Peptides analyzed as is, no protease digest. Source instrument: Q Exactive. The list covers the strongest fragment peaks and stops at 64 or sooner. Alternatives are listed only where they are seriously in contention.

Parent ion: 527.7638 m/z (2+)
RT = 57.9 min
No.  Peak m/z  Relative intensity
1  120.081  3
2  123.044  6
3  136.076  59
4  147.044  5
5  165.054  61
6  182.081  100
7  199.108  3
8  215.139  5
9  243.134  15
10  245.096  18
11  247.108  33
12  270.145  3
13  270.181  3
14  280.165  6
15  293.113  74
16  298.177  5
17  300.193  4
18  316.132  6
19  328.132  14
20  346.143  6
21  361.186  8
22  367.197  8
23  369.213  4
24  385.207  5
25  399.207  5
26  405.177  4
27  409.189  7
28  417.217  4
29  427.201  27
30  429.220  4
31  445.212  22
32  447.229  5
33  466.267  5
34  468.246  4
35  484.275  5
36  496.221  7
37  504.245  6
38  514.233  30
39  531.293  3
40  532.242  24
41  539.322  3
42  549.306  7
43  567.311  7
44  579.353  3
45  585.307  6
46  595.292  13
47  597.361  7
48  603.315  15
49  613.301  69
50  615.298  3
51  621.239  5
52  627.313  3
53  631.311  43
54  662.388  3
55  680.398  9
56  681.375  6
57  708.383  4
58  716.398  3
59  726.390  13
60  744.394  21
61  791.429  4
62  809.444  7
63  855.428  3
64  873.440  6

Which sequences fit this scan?
M[+15.9949]PTVSVLEY
Probability correct: 98%

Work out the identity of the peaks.
182.081 (y1) | 245.096 (b2) | 346.143 (b3) | 445.212 (b4) | 532.242 (b5) | 631.311 (b6) | 744.394 (b7) | 873.440 (b8) | 293.113 (y2-H2O) | 328.132 (b3-H2O) | 427.201 (b4-H2O) | 468.246 (b5-CH4SO) | 514.233 (b5-H2O) | 567.311 (b6-CH4SO) | 613.301 (b6-H2O) | 680.398 (b7-CH4SO) | 726.390 (b7-H2O) | 809.444 (b8-CH4SO) | 855.428 (b8-H2O) | 417.217 (a4) | 504.245 (a5) | 603.315 (a6) | 716.398 (a7) | 199.108 (int PT) | 215.139 (int LE-CO) | 243.134 (int LE) | 280.165 (int PTV-H2O) | 298.177 (int PTV) | 300.193 (int SVL) | 385.207 (int PTVS) | 484.275 (int PTVSV) | 597.361 (int PTVSVL) | 136.076 (imm(Y))

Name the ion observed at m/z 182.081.
mz=182.081; ion=y1; description=the last residue (Y), charge 1+

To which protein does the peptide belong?
Protein PAT1 homolog 1 (PATL1, Q86TB9), residues 144 to 152.

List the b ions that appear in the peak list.
b2, b3, b4, b5, b6, b7 and b8.